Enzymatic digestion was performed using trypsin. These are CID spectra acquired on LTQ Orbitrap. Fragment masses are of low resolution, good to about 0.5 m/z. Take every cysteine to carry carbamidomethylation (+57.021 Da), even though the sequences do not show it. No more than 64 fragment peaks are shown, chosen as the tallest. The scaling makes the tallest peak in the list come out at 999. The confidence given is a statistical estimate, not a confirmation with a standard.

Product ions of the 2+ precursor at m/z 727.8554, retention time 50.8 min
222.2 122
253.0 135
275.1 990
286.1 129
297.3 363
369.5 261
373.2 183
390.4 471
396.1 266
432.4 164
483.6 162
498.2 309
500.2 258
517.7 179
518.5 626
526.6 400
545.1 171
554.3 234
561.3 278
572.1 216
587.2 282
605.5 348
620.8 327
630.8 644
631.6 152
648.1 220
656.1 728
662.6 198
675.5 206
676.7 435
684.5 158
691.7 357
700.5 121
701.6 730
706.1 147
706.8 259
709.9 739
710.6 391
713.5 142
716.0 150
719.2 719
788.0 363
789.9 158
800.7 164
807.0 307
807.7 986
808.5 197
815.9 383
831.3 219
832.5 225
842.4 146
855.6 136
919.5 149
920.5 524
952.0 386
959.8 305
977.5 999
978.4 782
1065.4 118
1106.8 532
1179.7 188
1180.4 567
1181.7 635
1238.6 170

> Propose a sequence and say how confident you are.
SGGFEGLAMSKDGAK (prob. 0.99)

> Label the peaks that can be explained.
mz,ion
275.1,y(3)+
390.4,y(4)+
518.5,y(5)+
605.5,y(6)+
807.7,y(8)+
920.5,y(9)+
977.5,y(10)+
1106.8,y(11)+
656.1,y(13)++
684.5,y(14)++
1065.4,b(11)+
1180.4,b(12)+
373.2,y(4)-NH3+
832.5,b(9)-H2O+
919.5,b(10)-H2O+
719.2,parent-H2O++
808.5,y(8)+ isotope
978.4,y(10)+ isotope

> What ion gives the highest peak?
The ion y(10)+ accounts for m/z 977.5: the last 10 residues (GLAMSKDGAK), charge 1+.

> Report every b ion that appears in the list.
b11 and b12.

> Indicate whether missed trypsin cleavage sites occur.
Missed cleavage count: 1; located after K11.

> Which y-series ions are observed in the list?
y3, y4, y5, y6, y8, y9, y10, y11, y13 and y14.